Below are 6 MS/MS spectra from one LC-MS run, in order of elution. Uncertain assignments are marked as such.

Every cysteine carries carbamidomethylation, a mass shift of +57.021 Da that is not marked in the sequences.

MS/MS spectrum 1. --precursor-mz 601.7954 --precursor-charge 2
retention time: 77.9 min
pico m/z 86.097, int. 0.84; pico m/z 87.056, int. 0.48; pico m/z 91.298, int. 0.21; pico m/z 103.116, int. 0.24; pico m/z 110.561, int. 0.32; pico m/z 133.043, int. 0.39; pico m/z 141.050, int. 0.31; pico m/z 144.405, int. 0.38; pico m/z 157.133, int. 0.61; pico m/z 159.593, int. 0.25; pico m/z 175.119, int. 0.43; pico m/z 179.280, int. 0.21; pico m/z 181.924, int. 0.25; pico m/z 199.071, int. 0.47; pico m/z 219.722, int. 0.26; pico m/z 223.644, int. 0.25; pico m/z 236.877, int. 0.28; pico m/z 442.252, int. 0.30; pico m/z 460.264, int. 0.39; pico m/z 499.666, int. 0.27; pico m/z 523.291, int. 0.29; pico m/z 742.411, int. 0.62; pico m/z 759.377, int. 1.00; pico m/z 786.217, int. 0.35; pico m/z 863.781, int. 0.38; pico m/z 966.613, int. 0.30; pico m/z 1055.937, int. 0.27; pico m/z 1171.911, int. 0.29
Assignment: unassigned
Precursor neutral mass: 1201.576 Da

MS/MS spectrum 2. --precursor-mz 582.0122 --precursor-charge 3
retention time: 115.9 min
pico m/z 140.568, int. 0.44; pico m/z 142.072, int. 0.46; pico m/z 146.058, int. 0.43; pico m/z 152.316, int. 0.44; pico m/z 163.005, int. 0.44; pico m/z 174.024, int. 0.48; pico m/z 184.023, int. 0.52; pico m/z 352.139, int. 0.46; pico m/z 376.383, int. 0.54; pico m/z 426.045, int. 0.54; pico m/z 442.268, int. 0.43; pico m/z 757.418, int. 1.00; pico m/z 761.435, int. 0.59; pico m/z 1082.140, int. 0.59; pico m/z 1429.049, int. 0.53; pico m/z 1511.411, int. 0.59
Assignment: ISRGTIEILSDVSLIK (60%)
Precursor neutral mass: 1743.015 Da
Assignments: 757.42 -> b7, 761.44 -> y7

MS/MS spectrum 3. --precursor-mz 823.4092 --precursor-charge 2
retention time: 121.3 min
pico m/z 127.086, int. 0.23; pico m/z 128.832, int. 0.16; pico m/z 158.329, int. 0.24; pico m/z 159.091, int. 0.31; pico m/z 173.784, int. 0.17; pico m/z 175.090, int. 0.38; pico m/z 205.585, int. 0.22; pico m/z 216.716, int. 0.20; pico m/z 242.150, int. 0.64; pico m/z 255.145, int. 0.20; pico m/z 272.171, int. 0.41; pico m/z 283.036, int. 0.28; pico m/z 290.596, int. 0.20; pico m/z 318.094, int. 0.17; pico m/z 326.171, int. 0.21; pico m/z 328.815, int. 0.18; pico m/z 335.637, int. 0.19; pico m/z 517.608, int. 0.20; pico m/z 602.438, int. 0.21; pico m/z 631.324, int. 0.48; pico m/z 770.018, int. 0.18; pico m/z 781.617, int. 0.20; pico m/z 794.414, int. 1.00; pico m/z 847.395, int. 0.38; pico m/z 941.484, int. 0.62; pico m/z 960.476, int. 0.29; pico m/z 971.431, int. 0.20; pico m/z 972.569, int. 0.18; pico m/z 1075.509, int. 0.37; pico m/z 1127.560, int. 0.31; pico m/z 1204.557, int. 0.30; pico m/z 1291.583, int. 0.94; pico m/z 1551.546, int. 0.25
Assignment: LQLDESTRQLDDGR (30%)
Precursor neutral mass: 1644.804 Da
Assignments: 242.15 -> b2, 960.48 -> y8, 1291.58 -> y11

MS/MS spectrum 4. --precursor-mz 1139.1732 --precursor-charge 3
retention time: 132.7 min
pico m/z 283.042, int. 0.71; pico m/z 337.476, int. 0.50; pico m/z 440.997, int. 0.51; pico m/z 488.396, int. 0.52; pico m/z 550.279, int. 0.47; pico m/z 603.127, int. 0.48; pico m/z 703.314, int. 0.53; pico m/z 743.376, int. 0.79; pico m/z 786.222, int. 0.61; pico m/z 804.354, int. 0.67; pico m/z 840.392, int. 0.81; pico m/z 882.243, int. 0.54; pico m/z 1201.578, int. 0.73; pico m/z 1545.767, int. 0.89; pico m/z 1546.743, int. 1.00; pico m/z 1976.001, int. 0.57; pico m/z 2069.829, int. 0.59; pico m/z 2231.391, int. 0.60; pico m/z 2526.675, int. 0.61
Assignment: no confident match
Precursor neutral mass: 3414.498 Da

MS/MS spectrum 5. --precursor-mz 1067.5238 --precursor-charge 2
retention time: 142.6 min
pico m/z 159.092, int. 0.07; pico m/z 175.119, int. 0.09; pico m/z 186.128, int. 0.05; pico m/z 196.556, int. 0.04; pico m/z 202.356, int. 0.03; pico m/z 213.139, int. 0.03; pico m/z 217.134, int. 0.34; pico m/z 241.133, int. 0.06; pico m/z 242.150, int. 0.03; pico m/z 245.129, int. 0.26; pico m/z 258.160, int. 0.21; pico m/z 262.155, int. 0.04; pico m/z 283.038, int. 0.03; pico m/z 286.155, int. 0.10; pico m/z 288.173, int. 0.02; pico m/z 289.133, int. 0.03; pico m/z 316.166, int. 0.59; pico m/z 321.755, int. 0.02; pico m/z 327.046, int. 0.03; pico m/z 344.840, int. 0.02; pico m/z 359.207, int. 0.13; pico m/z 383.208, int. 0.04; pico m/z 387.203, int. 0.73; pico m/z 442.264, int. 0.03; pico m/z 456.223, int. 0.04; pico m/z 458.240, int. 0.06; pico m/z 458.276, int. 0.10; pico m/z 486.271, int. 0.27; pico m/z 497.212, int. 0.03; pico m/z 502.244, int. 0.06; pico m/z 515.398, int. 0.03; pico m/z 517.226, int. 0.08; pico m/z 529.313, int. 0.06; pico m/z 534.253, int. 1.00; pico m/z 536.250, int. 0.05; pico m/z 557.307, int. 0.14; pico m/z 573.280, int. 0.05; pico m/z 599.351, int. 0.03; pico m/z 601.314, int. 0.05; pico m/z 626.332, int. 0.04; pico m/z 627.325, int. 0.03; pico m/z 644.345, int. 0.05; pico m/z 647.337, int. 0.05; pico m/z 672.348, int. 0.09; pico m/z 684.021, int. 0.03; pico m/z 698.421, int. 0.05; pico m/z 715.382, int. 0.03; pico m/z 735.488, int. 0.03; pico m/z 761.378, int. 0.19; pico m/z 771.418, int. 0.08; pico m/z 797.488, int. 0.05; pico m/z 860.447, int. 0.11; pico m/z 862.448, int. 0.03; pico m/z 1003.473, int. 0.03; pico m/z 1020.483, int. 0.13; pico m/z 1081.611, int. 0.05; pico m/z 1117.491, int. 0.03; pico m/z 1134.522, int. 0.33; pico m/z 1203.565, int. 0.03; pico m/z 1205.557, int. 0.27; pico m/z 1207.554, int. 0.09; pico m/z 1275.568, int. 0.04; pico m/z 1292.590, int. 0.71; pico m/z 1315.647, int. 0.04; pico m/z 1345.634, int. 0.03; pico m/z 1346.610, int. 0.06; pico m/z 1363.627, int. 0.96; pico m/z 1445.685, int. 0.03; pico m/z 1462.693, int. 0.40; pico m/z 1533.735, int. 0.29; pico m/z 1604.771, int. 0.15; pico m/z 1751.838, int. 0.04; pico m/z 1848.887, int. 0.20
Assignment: WVPFAAVASANCVNIPMMR (99%)
PTMs: only the fixed ones; Precursor mass error: +0.4 ppm; Explained intensity: 83%; Protein: Sidoreflexin (SFXN2, A0A671X6B9); Precursor neutral mass: 2133.033 Da
Assignments: 159.09 -> imm. W, 175.12 -> y1, 217.13 -> PF-CO internal, 242.15 -> AAV internal, 245.13 -> PF internal, 258.16 -> a2, 286.16 -> b2, 289.13 -> y2-NH3, 316.17 -> PFA internal, 383.21 -> b3, 387.20 -> PFAA internal, 486.27 -> PFAAV internal, 517.23 -> y4-NH3, 534.25 -> y4, 557.31 -> PFAAVA internal, 601.31 -> b5, 647.34 -> y5, 672.35 -> b6, 761.38 -> y6, 771.42 -> b7, 860.45 -> y7, 1020.48 -> y8, 1117.49 -> y9-NH3, 1134.52 -> y9, 1205.56 -> y10, 1275.57 -> y11-NH3, 1292.59 -> y11, 1346.61 -> y12-NH3, 1363.63 -> y12, 1462.69 -> y13, 1533.74 -> y14, 1604.77 -> y15, 1751.84 -> y16, 1848.89 -> y17
Likely also present: YISPFHDIPMYADESQNIFHVVVEVPR, charge 3, m/z 1068.19; its peaks: 599.35 -> y5, 698.42 -> y6, 797.49 -> y7, 1081.61 -> y9

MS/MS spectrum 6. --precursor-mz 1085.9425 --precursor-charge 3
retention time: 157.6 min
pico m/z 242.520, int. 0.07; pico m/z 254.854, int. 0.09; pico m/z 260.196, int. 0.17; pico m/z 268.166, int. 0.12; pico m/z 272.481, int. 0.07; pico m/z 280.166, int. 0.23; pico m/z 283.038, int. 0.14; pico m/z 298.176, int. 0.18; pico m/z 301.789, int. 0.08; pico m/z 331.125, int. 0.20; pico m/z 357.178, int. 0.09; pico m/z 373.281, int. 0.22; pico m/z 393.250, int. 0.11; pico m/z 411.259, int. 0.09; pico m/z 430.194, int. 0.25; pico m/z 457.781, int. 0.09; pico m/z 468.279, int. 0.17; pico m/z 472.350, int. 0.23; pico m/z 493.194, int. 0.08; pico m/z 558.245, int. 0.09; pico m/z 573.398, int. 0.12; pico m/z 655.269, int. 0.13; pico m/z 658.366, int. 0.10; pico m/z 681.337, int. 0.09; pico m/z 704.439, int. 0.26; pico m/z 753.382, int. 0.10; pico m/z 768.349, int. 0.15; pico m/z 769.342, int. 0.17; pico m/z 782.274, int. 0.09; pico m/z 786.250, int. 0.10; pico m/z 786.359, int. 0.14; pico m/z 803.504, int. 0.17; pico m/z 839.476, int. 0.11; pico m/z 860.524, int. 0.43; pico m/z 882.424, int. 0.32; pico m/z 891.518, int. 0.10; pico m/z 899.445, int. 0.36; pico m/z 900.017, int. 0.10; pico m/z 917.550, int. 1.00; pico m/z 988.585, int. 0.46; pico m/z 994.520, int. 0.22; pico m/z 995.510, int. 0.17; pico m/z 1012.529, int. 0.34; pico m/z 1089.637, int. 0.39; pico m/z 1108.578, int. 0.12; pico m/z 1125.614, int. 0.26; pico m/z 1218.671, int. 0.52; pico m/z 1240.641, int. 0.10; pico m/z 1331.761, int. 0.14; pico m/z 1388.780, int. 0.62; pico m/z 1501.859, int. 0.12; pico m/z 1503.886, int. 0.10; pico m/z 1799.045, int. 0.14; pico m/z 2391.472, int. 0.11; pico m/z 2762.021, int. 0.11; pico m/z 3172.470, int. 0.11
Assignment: no confident match
Precursor neutral mass: 3254.806 Da

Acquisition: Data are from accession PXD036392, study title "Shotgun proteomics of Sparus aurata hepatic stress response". The sample was prepared from Sparus aurata. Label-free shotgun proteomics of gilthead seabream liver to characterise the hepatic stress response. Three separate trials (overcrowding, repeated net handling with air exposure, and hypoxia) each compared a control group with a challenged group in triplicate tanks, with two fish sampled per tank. Sample details: material: liver; trial: net handling; time: 45 days. Proteolysis was carried out with trypsin. These spectra were measured on Q Exactive.